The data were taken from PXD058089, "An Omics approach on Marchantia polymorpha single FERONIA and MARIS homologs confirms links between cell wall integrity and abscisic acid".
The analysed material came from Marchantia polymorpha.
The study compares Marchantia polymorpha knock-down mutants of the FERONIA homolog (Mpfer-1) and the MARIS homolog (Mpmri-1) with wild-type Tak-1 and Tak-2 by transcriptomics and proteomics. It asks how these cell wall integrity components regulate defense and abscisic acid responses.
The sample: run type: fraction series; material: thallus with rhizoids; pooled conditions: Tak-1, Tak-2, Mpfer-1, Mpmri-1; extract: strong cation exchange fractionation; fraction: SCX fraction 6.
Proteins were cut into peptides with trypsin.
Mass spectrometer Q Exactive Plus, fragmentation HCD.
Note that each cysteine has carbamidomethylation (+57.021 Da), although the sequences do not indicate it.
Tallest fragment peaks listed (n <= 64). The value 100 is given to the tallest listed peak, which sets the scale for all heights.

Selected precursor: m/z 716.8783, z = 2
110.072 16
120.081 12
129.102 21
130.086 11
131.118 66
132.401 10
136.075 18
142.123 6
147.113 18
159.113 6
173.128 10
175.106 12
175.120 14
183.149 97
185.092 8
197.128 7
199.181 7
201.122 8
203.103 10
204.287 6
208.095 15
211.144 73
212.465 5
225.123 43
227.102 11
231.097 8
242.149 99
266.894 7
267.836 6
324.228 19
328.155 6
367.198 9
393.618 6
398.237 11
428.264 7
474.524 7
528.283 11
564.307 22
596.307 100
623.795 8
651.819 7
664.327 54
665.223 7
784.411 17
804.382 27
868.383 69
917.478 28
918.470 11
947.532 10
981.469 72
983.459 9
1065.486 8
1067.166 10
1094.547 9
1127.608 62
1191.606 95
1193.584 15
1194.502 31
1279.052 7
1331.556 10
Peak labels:
mz,ion
147.113,y1
367.198,y3
664.327,y6
868.383,y8
981.469,y9
1094.547,y10
1191.606,y11
596.307,y11^2+
242.149,b2
129.102,y1-H2O
130.086,y1-NH3
804.382,y8-CH4SO
1127.608,y11-CH4SO
564.307,y11-CH4SO^2+
651.819,y12-NH3^2+
225.123,b2-NH3
183.149,internal-PI-CO
211.144,internal-PI
324.228,internal-PII
528.283,internal-PIIGM[Oxidation]
136.075,Imm-Y
Possible identities: {"IQPIIGM[Oxidation]PAEGYK": "confident, 99%"}
Modified residues: oxidation on M7; Theoretical neutral mass: 1431.7432 Da; Error: -0.8 ppm; Explained intensity: 67%; Bonds covered: 7 of 12; Order not shown by the fragments: I1-Q2, G6-M7, P8-E10, G11-Y12